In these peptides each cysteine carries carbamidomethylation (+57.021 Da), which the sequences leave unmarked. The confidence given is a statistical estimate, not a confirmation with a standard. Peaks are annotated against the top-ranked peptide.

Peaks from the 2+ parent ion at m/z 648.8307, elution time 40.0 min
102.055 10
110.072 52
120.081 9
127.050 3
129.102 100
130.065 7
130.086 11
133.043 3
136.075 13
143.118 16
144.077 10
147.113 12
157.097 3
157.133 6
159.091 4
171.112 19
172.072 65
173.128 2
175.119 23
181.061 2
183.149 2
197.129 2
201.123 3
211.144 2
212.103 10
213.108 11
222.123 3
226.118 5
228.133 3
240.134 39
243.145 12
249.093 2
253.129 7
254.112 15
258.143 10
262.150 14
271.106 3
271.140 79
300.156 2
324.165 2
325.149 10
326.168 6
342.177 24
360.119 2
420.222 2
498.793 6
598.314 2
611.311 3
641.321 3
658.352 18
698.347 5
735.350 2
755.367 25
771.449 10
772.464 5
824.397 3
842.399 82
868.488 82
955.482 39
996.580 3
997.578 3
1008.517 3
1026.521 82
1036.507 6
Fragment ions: 175.119 [y(1)] | 611.311 [y(5)] | 698.347 [y(6)] | 755.367 [y(7)] | 842.399 [y(8)] | 955.482 [y(9)] | 1026.521 [y(10)] | 172.072 [b(2)] | 271.140 [b(3)] | 342.177 [b(4)] | 420.222 [y(3)-NH3] | 1008.517 [y(10)-H2O] | 253.129 [b(3)-H2O] | 254.112 [b(3)-NH3] | 324.165 [b(4)-H2O] | 325.149 [b(4)-NH3] | 144.077 [a(2)] | 243.145 [a(3)] | 129.102 [int. GV-CO] | 143.118 [int. VA-CO] | 157.097 [int. GV] | 171.112 [int. VA] | 173.128 [int. IS-CO] | 201.123 [int. IS] | 228.133 [int. GVA] | 240.134 [int. ISG-H2O] | 258.143 [int. ISG] | 136.075 [immonium Y]
Rank 1: NGVAISGSSSYVR - high
Molecular formula: C54H89N17O20 | Calculated monoisotopic mass: 1295.6470 Da | Error: -0.1 ppm | Matched intensity: 68% | Bond coverage: 8 of 12 | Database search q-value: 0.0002 | Protein: protein-tyrosine-phosphatase (DPMN_144860, A0A9D4IWY6) | Protein positions: 315-327 | Organism: Dreissena polymorpha | Observed mass: 1295.647 Da | Order taken from the database: N1-G2, S9-V12

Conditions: Source species: Dreissena polymorpha. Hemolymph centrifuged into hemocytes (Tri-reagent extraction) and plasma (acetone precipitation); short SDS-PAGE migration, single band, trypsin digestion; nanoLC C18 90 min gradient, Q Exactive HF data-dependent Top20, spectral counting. Protein digestion was performed with trypsin. What were the spectra measured on? Q Exactive HF.